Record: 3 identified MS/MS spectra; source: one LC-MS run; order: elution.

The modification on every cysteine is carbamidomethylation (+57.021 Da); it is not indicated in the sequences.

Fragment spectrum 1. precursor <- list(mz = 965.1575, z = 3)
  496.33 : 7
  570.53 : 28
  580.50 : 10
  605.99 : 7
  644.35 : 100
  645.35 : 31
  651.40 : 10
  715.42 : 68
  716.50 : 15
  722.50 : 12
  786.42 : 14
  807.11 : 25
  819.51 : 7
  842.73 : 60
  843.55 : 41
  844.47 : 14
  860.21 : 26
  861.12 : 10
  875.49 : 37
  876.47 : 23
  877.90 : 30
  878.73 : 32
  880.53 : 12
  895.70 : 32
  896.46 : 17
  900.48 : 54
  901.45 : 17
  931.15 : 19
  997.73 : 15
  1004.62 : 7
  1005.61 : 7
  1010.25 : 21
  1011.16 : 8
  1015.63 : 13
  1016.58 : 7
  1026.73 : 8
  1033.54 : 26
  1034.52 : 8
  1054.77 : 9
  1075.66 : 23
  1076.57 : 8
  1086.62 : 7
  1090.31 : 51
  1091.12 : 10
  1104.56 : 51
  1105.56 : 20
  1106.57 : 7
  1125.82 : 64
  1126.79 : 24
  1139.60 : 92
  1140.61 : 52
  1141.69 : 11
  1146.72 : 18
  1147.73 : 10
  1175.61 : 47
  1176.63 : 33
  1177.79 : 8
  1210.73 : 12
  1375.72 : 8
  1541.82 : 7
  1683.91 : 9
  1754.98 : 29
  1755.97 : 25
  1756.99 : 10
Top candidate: ALEEEFGVSAAAPVAVAAAPAAGGAAPAAEEK
Est. probability: 90%
Close rivals: none found
Intensity explained: 76%
Source protein: Large ribosomal subunit protein bL12 (rplL, A0A0U3G159)
Position in protein: 26-57
Labelled peaks: y13++ 570.53; y14++ 605.99; y6+ 644.35; y6+ 13C 645.35; y7+ 715.42; y7+ 13C 716.50; y8+ 786.42; b17++ 807.11; b18++ 842.73; y20++ 860.21; b8+ 875.49; b8+ 13C 876.47; b19++ 877.90; y21++ 895.70; y10+ 900.48; y10+ 13C 901.45; y22++ 931.15; b22++ 997.73; y24++ 1010.25; b10+ 1033.54; b10+ 13C 1034.52; b24++ 1054.77; b11-H2O+ 1086.62; b25++ 1090.31; b11+ 1104.56; b11+ 13C 1105.56; b26++ 1125.82; y13+ 1139.60; y13+ 13C 1140.61; b12+ 1175.61; b12+ 13C 1176.63; y14+ 1210.73; b16+ 1541.82; b18+ 1683.91; b19+ 1754.98; b19+ 13C 1755.97

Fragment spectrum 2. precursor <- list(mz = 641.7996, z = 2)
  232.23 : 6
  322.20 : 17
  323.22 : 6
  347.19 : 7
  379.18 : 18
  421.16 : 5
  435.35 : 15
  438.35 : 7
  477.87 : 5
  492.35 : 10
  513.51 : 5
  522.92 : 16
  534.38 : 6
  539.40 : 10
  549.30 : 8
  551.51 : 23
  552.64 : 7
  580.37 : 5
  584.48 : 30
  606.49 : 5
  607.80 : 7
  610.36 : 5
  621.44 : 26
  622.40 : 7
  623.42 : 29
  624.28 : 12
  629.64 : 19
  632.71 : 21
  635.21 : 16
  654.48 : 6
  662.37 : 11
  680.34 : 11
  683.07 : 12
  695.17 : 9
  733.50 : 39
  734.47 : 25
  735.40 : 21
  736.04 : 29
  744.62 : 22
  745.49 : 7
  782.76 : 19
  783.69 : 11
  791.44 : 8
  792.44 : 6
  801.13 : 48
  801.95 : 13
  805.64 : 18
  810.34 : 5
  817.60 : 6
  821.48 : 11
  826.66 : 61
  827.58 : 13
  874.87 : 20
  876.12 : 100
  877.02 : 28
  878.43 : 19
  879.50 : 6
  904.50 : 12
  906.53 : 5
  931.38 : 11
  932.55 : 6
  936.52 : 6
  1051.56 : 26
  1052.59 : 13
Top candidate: ACDMALEIFGR
Est. probability: 99%
Close rivals: none found
Intensity explained: 20%
Labelled peaks: b3+ 347.19; y3+ 379.18; y4+ 492.35; b5+ 549.30; y10++ 606.49; y5+ 621.44; y5+ 13C 622.40; precursor-H2O++ 632.71; b6+ 662.37; y6+ 734.47; b7+ 791.44; y7+ 805.64; b8+ 904.50; y8+ 936.52; y9+ or b9+ 1051.56

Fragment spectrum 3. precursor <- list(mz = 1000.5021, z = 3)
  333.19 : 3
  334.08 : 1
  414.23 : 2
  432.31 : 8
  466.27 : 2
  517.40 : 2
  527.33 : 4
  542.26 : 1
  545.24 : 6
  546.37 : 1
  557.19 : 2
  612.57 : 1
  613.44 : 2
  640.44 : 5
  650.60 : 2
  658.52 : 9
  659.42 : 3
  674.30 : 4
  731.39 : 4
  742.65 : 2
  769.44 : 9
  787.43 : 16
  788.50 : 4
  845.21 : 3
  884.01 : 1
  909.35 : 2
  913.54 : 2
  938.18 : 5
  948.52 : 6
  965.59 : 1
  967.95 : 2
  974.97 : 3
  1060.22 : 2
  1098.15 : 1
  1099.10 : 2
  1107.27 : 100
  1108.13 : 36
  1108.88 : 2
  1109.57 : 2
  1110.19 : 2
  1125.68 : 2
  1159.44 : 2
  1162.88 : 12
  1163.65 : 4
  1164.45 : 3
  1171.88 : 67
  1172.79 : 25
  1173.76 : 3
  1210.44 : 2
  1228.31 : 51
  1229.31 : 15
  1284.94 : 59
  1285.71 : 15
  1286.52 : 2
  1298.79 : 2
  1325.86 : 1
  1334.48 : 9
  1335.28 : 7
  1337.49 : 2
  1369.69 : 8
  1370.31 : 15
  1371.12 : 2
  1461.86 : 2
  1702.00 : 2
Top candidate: TCAVLLEPIQGEGGIYPADHEYLQAVR
Est. probability: 90%
Close rivals: none found
Intensity explained: 67%
Source protein: Acetylornithine aminotransferase (argD, A0AAC9QX44)
Position in protein: 185-211
Labelled peaks: b3+ 333.19; b4-H2O+ 414.23; b4+ 432.31; b5-H2O+ 527.33; b5+ 545.24; b5+ 13C 546.37; b6-H2O+ 640.44; b6+ 658.52; b6+ 13C 659.42; b7-H2O+ 769.44; b7+ 787.43; b7+ 13C 788.50; y15++ 845.21; y17++ 938.18; y20++ 1107.27; y21-H2O++ 1162.88; y21++ 1171.88; y22++ 1228.31; y23++ 1284.94; y24++ 1334.48; y25++ 1369.69

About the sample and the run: Taxonomy: Eubacterium limosum. Recorded for this sample: strain: ATCC 8486; genome: CP019962.1; material: cells; treatment: gamma-butyrobetaine as growth substrate; dose: 50 mM; medium: defined anaerobic low salt medium. For digestion, trypsin was used. Recorded on Orbitrap Fusion. Low-resolution MS/MS; allow 0.5 m/z on fragment masses.